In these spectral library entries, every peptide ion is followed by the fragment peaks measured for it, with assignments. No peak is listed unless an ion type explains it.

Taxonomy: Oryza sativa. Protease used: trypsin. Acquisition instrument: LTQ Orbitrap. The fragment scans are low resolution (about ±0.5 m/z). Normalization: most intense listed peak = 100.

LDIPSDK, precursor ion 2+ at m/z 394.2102
201.2, 8 "a2"
229.0, 27 "b2"
342.1, 17 "b3"
385.4, 31 "prec-H2O^2"
446.3, 100 "y4"
447.3, 6 "y4 13C"
559.4, 80 "y5"
674.3, 15 "y6"
Confidence in the match: secure, 98%

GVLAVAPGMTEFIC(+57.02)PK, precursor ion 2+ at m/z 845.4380
341.2, 5 "b4"
404.3, 9 "y3"
412.3, 9 "a5"
440.1, 7 "b5"
483.4, 5 "a6"
511.4, 23 "b6"
517.4, 3 "y4"
710.8, 3 "y13^2"
894.4, 8 "y7"
897.4, 2 "b10"
1179.5, 100 "y10"
1180.4, 3 "y10 13C"
1250.5, 32 "y11"
1251.5, 2 "y11 13C"
1286.5, 16 "b13"
1287.5, 2 "b13 13C"
1349.5, 9 "y12"
1446.5, 7 "b14"
Confidence in the match: secure, 99%

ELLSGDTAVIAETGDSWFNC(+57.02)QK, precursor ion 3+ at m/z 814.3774
418.0, 10 "y3-NH3"
435.2, 23 "y3"
549.2, 66 "y4"
600.2, 12 "b12^2"
686.5, 25 "y11^2"
696.3, 82 "y5"
721.8, 28 "y12^2"
727.9, 25 "b15-H2O^2"
736.9, 21 "b15^2"
778.4, 35 "y13^2"
780.4, 18 "b16^2"
863.6, 28 "y15^2"
913.9, 12 "y16^2"
947.0, 32 "b18^2"
981.3, 21 "b10-H2O"
1000.1, 100 "y18^2"
1043.5, 78 "y19^2"
1070.3, 50 "b11"
1084.3, 35 "y8"
1100.0, 32 "y20^2"
1141.4, 26 "y9"
1142.4, 11 "y9 13C"
1199.4, 24 "b12"
1242.5, 12 "y10"
Confidence in the match: secure, 99%

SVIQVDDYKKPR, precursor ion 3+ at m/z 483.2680
159.1, 6 "a2"
187.1, 4 "b2"
346.3, 4 "y5^2"
421.4, 31 "y10^3"
461.4, 4 "y7^2"
510.9, 9 "y8^2"
574.9, 21 "y9^2"
631.5, 100 "y10^2"
Confidence in the match: secure, 99%